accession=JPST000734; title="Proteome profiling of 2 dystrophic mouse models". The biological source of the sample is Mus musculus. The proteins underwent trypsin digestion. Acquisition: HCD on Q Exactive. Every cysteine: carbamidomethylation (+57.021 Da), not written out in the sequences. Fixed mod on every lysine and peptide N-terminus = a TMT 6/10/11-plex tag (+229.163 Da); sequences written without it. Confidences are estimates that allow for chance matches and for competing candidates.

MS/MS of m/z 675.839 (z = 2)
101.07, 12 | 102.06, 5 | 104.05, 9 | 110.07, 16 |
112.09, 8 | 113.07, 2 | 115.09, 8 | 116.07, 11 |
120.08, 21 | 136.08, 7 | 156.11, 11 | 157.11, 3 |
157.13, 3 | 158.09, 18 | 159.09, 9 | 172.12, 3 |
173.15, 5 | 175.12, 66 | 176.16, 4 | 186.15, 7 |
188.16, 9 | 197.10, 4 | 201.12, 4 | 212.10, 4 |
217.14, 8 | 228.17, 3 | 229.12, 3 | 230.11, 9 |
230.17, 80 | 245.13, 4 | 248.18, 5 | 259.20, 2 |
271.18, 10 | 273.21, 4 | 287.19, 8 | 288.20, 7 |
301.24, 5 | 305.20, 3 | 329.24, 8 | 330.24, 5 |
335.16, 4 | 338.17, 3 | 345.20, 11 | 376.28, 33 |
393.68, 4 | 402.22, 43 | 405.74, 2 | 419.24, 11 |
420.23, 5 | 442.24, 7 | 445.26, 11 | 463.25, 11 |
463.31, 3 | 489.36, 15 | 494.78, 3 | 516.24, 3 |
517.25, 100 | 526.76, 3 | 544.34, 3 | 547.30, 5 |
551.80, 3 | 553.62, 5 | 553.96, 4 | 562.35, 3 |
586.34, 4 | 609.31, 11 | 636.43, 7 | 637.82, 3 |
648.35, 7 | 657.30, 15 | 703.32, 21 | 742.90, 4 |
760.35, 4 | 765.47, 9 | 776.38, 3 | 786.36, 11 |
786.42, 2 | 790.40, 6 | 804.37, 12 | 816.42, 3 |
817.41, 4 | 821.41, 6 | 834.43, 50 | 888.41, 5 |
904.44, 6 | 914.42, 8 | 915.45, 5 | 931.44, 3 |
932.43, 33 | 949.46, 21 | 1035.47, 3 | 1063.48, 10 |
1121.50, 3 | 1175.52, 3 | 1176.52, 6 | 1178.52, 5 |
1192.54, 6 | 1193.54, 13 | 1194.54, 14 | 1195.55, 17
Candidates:
1. GDDWTQMLR [99%]
Molecular formula: C55[13C]4H92N15[15N]O18S | Theoretical neutral mass: 1349.6601 Da | Share of listed intensity explained: 58% | Cleavages seen: 8 of 8 | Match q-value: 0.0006 | Neutral mass: 1349.663 Da
Interpreted peaks:
mz,ion
101.07,immonium Q
104.05,immonium M
112.09,immonium R-NH3
157.11,y1-H2O+
158.09,y1-NH3+
159.09,immonium W
175.12,y1+
212.10,int(TQ-H2O)
217.14,int(ML-CO)
230.11,int(TQ)
230.17,tag ion
245.13,int(ML)
259.20,a1+
271.18,y2-NH3+
287.19,b1+
288.20,y2+
402.22,b2+
419.24,y3+
517.25,b3+
547.30,y4+
648.35,y5+
703.32,b4+
776.38,a5+
786.36,b5-H2O+
804.37,b5+
816.42,y6-H2O+
834.43,y6+
904.44,a6+
914.42,b6-H2O+
931.44,y7-H2O+
932.43,b6+
949.46,y7+
1035.47,a7+
1063.48,b7+